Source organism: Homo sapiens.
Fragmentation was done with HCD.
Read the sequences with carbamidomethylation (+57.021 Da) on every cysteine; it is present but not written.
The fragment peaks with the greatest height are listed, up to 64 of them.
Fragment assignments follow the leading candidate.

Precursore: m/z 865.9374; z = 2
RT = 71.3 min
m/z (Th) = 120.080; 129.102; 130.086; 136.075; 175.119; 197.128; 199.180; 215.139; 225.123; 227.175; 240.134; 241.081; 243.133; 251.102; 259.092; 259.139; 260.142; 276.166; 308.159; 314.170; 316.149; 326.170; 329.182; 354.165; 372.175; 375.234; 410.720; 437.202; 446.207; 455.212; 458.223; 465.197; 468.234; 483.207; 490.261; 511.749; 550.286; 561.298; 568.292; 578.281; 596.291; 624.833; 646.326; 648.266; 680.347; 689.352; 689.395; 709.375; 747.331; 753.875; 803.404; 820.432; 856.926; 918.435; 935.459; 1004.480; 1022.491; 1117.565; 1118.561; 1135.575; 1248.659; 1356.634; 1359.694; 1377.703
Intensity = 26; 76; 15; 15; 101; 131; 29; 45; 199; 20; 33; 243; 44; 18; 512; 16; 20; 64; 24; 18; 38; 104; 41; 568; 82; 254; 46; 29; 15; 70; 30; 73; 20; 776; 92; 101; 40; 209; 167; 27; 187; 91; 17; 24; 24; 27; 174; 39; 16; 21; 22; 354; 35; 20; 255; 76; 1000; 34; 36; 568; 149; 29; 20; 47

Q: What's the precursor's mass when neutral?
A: Evaluating 2 × (m/z − 1.00728) gives 1729.860 Da.

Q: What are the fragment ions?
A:
- y1, 175.119
- y2, 276.166
- y3, 375.234
- y4, 490.261
- y5, 561.298
- y6, 689.395
- y7, 820.432
- y7++, 410.720
- y8, 935.459
- y8++, 468.234
- y9, 1022.491
- y9++, 511.749
- y10, 1135.575
- y10++, 568.292
- y11, 1248.659
- y11++, 624.833
- y12, 1377.703
- y12++, 689.352
- y13++, 753.875
- b2, 225.123
- b3, 354.165
- b4, 483.207
- b5, 596.291
- b6, 709.375
- b12, 1356.634
- y2-NH3, 259.139
- y7-NH3, 803.404
- y8-NH3, 918.435
- y9-H2O, 1004.480
- y10-H2O, 1117.565
- y12-H2O, 1359.694
- y12-H2O++, 680.347
- b4-H2O, 465.197
- b5-H2O, 578.281
- a2, 197.128
- a3, 326.170
- a4, 455.212
- precursor-H2O++, 856.926
- internal-LL-CO, 199.180
- internal-LE-CO, 215.139
- internal-LL, 227.175
- internal-EE-H2O, 241.081
- internal-LE, 243.133
- internal-EE, 259.092
- internal-MK, 260.142
- internal-LSD, 316.149
- internal-LEE, 372.175
- internal-DMKA, 446.207
- y10-H2O 13C, 1118.561

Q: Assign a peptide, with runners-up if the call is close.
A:
1) (pyro)-QLEELLSDMKADVTR (0.99)

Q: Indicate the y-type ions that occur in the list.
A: y1, y2, y3, y4, y5, y6, y7, y8, y9, y10, y11, y12 and y13.

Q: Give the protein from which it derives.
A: Chromodomain-helicase-DNA-binding protein 5 (CHD5, Q8TDI0), residues 1863 to 1877; number of other genes with the same peptide: 2.